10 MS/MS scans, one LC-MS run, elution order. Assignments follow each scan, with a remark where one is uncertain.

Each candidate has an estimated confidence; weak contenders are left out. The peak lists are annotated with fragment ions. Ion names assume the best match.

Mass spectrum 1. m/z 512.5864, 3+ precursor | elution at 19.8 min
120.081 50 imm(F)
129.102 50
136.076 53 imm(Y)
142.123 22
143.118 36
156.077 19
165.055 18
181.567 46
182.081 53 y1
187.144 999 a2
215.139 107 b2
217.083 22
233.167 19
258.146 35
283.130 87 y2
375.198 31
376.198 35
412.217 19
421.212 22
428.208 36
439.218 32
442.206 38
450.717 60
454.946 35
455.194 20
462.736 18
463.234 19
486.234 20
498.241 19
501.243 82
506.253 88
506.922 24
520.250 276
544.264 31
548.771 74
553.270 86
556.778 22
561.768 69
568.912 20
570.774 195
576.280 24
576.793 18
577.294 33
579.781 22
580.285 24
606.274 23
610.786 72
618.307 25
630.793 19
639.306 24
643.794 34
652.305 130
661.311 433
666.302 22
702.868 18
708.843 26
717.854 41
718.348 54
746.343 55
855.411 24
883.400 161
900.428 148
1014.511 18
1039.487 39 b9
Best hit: ITPGTQYFMTLTY, 85% / other, 15%
Matched intensity: 31%
Order not shown by the fragments: I1-T2, P3-M9, T10-L11

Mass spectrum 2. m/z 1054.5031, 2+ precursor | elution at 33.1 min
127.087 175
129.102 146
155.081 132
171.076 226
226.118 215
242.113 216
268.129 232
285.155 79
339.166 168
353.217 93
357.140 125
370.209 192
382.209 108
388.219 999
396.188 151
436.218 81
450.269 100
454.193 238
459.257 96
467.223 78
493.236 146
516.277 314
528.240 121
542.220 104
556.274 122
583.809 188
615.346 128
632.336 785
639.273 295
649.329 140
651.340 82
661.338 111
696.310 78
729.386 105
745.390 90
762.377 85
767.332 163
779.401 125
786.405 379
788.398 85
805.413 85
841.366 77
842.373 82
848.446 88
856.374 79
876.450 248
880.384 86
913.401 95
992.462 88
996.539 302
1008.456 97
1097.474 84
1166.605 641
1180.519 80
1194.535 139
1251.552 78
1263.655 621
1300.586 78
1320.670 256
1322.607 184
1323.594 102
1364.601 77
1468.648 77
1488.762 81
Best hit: no reliable match

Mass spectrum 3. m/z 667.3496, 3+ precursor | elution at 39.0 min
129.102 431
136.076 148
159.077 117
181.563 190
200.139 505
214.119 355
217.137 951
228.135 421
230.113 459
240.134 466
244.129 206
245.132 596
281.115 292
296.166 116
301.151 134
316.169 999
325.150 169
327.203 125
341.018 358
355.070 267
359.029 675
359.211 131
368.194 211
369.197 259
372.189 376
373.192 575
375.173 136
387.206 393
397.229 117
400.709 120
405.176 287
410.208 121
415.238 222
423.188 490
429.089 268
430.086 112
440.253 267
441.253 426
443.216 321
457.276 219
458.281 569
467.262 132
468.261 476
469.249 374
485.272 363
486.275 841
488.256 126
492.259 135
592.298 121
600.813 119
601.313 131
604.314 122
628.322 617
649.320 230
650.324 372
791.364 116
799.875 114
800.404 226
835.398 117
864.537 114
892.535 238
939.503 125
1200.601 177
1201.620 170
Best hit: unidentified

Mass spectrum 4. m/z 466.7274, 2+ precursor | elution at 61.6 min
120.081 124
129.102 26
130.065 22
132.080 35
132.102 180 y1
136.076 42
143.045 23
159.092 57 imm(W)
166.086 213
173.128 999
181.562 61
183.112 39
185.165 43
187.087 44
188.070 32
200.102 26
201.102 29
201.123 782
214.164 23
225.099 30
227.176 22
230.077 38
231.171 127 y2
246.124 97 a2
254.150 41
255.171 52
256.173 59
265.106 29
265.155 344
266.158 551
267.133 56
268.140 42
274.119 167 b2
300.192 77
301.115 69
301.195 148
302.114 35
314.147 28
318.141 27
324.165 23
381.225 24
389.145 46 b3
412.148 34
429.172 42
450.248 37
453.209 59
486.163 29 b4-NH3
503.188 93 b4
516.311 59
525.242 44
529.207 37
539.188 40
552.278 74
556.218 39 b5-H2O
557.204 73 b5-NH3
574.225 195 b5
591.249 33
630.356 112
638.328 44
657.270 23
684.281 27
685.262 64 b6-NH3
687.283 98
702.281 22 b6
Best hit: SWDNAQVL, 70% / SWDNAQVI, 25%
These differ only by I and L, which have the same mass.

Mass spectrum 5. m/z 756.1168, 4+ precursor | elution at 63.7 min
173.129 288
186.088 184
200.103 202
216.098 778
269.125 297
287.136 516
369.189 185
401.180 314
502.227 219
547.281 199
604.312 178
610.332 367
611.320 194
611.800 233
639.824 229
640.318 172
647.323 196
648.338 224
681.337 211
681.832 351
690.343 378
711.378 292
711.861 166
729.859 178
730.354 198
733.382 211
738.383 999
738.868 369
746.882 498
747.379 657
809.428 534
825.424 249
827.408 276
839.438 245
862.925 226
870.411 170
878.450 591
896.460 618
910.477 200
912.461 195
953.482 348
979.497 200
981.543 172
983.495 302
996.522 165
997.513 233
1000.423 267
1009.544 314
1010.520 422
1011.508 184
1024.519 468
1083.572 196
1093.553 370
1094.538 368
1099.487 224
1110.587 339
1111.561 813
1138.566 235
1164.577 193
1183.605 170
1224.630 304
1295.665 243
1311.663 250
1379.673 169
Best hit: unassigned

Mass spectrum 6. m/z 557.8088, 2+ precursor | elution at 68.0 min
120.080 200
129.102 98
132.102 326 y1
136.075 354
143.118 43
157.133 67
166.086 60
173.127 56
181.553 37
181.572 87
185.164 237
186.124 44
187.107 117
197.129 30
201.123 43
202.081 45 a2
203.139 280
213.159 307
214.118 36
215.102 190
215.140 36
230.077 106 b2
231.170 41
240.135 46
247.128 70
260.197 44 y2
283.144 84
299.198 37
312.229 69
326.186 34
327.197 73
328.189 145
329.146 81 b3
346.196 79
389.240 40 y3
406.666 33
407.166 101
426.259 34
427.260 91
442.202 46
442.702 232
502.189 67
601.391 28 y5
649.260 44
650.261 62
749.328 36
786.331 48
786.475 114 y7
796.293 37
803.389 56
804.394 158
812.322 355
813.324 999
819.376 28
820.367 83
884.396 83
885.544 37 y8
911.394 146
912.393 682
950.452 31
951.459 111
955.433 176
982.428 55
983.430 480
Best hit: NDVGQLVEKL, 85% / other, 15%
Matched intensity: 10%
Order not shown by the fragments: N1-D2, G4-Q5, L6-V7

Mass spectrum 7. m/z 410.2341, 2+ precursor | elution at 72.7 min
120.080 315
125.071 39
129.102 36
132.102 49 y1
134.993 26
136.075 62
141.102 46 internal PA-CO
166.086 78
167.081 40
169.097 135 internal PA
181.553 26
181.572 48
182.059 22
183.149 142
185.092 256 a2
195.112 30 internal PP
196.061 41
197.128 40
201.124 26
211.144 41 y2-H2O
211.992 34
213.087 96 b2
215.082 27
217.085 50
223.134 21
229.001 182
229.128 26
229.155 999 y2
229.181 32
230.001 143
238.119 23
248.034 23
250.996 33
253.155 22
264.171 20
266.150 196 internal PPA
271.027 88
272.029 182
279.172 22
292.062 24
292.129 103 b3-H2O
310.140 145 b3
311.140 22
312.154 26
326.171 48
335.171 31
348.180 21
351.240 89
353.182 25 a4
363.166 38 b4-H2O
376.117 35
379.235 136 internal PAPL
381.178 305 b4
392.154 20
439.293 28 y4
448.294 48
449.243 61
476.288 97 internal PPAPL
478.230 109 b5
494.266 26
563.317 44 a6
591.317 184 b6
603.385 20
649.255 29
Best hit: DPPAPLPL, 90%
Matched intensity: 56%
Order not shown by the fragments: D1-P2

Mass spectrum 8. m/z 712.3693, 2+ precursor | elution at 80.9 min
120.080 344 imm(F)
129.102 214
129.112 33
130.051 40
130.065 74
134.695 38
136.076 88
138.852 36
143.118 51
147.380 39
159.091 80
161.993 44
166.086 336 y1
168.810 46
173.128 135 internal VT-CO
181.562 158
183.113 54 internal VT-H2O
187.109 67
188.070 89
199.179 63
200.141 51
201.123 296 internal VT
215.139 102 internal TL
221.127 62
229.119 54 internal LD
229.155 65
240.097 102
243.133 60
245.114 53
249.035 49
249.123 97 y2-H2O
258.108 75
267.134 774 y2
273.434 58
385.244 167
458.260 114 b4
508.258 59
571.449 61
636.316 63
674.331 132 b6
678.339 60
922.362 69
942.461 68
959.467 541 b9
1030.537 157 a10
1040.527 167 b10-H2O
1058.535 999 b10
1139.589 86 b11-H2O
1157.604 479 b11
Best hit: KTLDTDLDGVVTF, 99%
Matched intensity: 68%
Order not shown by the fragments: K1-D4, T5-D6, L7-G9

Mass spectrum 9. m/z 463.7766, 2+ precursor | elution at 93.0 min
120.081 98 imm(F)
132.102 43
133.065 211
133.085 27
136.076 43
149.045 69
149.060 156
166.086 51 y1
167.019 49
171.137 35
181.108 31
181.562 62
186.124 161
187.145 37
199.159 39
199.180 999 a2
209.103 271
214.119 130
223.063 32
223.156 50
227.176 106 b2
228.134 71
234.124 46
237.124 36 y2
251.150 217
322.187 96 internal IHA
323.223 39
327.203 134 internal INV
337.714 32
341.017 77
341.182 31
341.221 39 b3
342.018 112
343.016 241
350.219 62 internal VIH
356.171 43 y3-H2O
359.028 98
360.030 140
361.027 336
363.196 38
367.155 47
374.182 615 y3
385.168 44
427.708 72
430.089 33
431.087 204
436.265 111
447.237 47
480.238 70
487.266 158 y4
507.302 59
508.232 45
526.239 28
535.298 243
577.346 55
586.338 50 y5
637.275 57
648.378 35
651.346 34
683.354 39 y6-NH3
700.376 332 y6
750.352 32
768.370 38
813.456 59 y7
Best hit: LINVIHAF, 98%
Matched intensity: 41%
Order not shown by the fragments: none

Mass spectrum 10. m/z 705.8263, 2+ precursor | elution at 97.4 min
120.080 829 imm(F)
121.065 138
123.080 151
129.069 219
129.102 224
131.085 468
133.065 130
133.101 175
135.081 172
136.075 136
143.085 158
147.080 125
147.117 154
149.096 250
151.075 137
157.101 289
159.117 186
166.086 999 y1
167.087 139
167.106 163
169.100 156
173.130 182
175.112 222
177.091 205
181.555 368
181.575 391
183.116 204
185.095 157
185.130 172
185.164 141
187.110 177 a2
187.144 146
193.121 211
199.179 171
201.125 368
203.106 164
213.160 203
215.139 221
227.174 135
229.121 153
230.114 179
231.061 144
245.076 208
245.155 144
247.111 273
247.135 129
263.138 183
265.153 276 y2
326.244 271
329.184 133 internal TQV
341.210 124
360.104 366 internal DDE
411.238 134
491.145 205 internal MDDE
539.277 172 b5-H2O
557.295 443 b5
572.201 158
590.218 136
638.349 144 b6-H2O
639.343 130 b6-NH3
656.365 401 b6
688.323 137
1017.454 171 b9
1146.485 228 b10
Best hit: VDLTQVMDDEVF, 90%
Matched intensity: 33%
Order not shown by the fragments: V1-Q5, M7-D9

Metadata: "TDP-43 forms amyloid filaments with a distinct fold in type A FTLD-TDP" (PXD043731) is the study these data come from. Material from Homo sapiens was analysed. The study determines cryo-EM structures of assembled TDP-43 filaments from prefrontal cortex of individuals with type A FTLD-TDP. Mass spectrometry of the sarkosyl-insoluble, pronase-treated filament fraction was used to identify post-translational modifications of assembled TDP-43. The two runs are STAGE-tip fractions of chymotryptic digests; there is no control group. Proteins were proteolysed with chymotrypsin. For these measurements the instrument was Orbitrap Eclipse and fragmentation was done by HCD.